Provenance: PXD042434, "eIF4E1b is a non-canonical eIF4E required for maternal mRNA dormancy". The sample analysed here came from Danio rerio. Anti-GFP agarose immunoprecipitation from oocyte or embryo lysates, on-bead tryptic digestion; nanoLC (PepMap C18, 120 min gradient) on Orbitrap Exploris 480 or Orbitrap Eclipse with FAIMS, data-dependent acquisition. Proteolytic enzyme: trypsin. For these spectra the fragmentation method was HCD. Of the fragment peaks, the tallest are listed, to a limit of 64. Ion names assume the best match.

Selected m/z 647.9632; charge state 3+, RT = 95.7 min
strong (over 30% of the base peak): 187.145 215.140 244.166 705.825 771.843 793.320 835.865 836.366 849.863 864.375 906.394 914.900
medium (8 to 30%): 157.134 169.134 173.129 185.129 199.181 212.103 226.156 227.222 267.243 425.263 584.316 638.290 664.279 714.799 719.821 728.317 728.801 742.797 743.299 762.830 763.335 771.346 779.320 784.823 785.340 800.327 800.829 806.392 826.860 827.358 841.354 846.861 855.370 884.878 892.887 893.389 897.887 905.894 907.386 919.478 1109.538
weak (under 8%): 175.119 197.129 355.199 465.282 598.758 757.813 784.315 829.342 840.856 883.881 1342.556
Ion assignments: 187.145 = a2, 197.129 = b2-H2O, 215.140 = b2, 226.156 = y2-H2O, 244.166 = y2, 728.317 = y12^2, 762.830 = y13-H2O^2, 763.335 = y13-H2O^2 13C, 771.843 = y13^2, 826.860 = y14-H2O^2, 827.358 = y14-NH3^2, 835.865 = y14^2, 836.366 = y14^2 13C, 855.370 = y15-H2O^2, 864.375 = y15^2, 905.894 = y16-H2O^2, 906.394 = y16-NH3^2, 914.900 = y16^2, 1342.556 = y11
Peptide: ITGQSLGYGFVNYMEPK with a calcium ion in place of two protons (+37.947 Da); the site is not settled
Probability correct: 0.40
Neutral mass: 1940.868 Da